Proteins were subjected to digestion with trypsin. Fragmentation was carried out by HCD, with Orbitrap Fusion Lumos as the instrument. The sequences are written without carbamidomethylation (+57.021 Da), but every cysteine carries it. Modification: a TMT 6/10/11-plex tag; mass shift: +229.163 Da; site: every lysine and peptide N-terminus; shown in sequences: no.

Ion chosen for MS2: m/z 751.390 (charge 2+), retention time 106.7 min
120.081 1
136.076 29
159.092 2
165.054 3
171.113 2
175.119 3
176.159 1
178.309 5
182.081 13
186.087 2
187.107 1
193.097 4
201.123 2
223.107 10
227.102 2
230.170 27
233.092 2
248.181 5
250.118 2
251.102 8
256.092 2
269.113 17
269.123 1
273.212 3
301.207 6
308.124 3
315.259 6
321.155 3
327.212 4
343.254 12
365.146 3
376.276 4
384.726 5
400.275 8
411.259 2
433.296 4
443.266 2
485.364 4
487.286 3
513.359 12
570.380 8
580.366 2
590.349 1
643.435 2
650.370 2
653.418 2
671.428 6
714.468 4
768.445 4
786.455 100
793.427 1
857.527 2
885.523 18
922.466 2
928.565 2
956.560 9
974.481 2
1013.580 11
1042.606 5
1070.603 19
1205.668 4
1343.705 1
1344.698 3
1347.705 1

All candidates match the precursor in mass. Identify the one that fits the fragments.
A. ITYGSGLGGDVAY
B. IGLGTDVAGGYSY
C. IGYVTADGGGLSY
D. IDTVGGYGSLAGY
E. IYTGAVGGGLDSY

B - IGLGTDVAGGYSY. Counting the matched b and y ions gives 2 for A, 12 for B, 4 for C, 2 for D and 3 for E.

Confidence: 0.99
Assigned peaks: Y immonium = 136.076; GL internal = 171.113; y(1) = 182.081; AGG internal = 186.087; tag ion = 230.170; y(2)-H2O = 251.102; y(2) = 269.113; GYS internal = 308.124; a(1) = 315.259; b(1) = 343.254; GGYS internal = 365.146; b(2) = 400.275; a(3) = 485.364; b(3) = 513.359; b(4) = 570.380; a(5) = 643.435; b(5)-H2O = 653.418; b(5) = 671.428; b(6)-H2O = 768.445; b(6) = 786.455; a(7) = 857.527; b(7) = 885.523; a(8) = 928.565; b(8) = 956.560; b(9) = 1013.580; a(10) = 1042.606; b(10) = 1070.603